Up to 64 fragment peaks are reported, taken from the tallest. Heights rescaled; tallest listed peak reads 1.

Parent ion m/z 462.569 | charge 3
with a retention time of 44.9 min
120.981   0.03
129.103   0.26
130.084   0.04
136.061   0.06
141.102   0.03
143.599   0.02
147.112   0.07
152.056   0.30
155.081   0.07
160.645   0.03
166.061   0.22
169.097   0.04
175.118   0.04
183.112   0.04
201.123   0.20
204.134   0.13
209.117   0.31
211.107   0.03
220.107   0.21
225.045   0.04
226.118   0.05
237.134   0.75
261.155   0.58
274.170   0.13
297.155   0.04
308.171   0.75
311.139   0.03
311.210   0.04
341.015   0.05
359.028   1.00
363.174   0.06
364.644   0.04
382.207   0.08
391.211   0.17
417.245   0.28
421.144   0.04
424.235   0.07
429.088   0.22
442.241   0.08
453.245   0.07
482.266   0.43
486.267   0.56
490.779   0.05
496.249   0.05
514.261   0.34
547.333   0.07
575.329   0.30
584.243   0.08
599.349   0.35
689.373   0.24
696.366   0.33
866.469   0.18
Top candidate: VHAPGLNLS(+79.97)GVGGK, probability 99%
PTMs: phosphorylation on S9
Monoisotopic mass: 1384.6864 Da
Intensity explained: 50%
Bonds covered: 9 of 13
Stretches of unproven order: V1-H2, P4-L6, G10-V11
What each peak is:
y1-H2O 129.103
y1-NH3 130.084
internal AP-CO 141.102
y1 147.112
internal PG 155.081
internal AP 169.097
y2 204.134
internal APG 226.118
b2 237.134
y3 261.155
b3 308.171
internal HAPG 363.174
internal PGLN 382.207
y5 417.245
y6-H3PO4 486.267
y11-H3PO4^2+ 490.779
a6 547.333
b6 575.329
y6 584.243
y7-H3PO4 599.349
b7 689.373

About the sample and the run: Taxonomy: Homo sapiens. Proteomic and phosphoproteomic profiling of a panel of AML, esophageal and hepatocellular carcinoma cell lines, each grown in three independent cultures, to train a machine learning model that ranks anti-cancer drugs by efficacy. Runs are basal profiles without drug treatment. The sample: material: cancer cell line. Proteolysis was carried out with trypsin. Instrument for these spectra: Q Exactive Plus.